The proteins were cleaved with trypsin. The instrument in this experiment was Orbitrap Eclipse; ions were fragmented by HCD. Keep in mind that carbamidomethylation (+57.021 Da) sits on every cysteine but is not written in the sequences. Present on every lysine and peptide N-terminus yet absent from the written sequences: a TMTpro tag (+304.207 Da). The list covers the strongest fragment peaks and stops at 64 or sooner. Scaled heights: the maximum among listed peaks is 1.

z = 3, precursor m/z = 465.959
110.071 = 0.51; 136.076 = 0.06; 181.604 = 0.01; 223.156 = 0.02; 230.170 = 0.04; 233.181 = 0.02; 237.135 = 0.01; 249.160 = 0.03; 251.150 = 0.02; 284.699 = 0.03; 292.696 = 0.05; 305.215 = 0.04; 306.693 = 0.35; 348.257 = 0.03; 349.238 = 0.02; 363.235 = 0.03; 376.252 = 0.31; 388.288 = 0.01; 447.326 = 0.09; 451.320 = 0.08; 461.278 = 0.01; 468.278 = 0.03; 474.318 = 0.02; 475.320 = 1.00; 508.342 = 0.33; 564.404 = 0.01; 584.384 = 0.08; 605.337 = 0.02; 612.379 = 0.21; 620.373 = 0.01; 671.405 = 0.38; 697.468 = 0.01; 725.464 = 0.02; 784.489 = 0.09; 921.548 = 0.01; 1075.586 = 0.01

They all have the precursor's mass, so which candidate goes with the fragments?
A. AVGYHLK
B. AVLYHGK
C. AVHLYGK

Selected: C, AVHLYGK.

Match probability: 99%
Assignments: [(475.320, "b2"), (110.071, "imm(H)"), (671.405, "y3"), (306.693, "b3++"), (508.342, "y2"), (376.252, "b1"), (612.379, "b3"), (447.326, "a2"), (784.489, "y4"), (451.320, "y1"), (584.384, "a3"), (136.076, "imm(Y)"), (305.215, "tag ion"), (348.257, "a1"), (363.235, "b4++"), (725.464, "b4"), (251.150, "internal-HL"), (223.156, "internal-HL-CO"), (461.278, "y5++"), (237.135, "internal-VH"), (921.548, "y5"), (697.468, "a4")]